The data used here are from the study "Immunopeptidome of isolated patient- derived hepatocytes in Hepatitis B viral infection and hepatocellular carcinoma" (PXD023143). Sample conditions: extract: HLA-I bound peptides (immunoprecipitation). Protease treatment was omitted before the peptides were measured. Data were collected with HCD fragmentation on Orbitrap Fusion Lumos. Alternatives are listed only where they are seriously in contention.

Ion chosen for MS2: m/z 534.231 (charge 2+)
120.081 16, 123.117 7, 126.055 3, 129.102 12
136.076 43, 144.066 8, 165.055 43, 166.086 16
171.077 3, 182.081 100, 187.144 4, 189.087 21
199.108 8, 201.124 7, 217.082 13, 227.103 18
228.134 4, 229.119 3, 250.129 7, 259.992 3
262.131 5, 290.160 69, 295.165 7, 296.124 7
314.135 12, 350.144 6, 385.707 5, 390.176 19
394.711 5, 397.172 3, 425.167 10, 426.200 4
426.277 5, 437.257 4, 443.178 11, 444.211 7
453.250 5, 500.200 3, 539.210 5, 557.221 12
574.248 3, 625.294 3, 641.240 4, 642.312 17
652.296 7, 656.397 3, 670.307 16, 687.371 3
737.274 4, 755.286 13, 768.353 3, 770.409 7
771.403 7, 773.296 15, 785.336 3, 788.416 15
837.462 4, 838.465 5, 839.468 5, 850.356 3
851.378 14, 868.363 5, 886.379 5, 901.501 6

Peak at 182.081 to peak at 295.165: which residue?
Gap of 113.084 observed, consistent with residue mass 113.084 for leucine or isoleucine (L/I).

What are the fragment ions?
y1 at 182.081, y2 at 295.165, y8 at 851.378, b2 at 217.082, b3 at 314.135, b4 at 443.178, b8 at 773.296, b9 at 886.379, b3-H2O at 296.124, b4-H2O at 425.167, b6-H2O at 641.240, b8-H2O at 755.286, b9-H2O at 868.363, a2 at 189.087, int. GGL at 228.134, int. PESEG at 500.200, int. PESEGG at 557.221, immonium Y at 136.076

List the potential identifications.
  DTPESEGGLY (0.99)

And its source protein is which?
Ubiquitin carboxyl-terminal hydrolase 5 (USP5, P45974), residues 35 to 44.

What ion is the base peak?
m/z 182.081, ion y1, the last residue (Y), charge 1+.

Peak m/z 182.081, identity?
The peak at m/z 182.081 is assigned to y1, which represents the last residue (Y), charge 1+.

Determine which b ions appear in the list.
b2, b3, b4, b8 and b9.